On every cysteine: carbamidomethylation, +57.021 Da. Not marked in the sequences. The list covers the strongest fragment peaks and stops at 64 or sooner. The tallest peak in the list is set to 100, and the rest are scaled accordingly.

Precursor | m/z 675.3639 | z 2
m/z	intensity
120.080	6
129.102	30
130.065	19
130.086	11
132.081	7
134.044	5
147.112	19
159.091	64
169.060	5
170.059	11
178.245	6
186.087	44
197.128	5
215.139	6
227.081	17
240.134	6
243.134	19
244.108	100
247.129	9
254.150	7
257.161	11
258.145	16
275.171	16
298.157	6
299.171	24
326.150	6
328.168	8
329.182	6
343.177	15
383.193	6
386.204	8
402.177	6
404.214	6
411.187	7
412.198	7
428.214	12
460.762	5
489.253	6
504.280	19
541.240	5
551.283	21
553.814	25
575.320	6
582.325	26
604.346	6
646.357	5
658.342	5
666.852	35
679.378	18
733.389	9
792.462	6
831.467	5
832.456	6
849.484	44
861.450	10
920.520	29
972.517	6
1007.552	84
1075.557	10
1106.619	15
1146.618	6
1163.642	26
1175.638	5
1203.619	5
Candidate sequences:
1. WGVSAGLKFEQK | 0.99
Intensity explained: 70% | Bonds covered: 11 of 11 | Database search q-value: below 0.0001 | Observed mass: 1348.713 Da
Labelled peaks:
mz,ion
120.080,Imm-F
129.102,y1-H2O
130.086,y1-NH3
147.112,y1
159.091,Imm-W
244.108,b2
257.161,y2-H2O
258.145,y2-NH3
275.171,y2
329.182,int(SAGL)
343.177,b3
386.204,y3-H2O
404.214,y3
412.198,b4-H2O
460.762,y8 2+
504.280,y9 2+
551.283,y4
553.814,y10 2+
582.325,y11 2+
666.852,p-NH3 2+
679.378,y5
792.462,y6
831.467,y7-H2O
832.456,y7-NH3
849.484,y7
920.520,y8
1007.552,y9
1075.557,b10
1106.619,y10
1146.618,y11-NH3
1163.642,y11
1203.619,b11

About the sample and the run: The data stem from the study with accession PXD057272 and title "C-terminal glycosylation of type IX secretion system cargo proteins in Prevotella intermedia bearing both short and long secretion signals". The sample was sourced from Prevotella intermedia ATCC 25611 = DSM 20706. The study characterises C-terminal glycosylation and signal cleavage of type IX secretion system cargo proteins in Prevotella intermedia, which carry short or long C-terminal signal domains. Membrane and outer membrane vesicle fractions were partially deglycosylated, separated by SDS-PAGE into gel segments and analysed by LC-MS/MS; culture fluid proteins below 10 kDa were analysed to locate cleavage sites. Experimental condition: strain: ATCC 25611; medium: brain-heart infusion and tryptic soy broth with hemin, vitamin K and cysteine; time: 24 h growth. The peptides result from digestion with trypsin. The mass spectrometer used for acquisition was Orbitrap Fusion Lumos.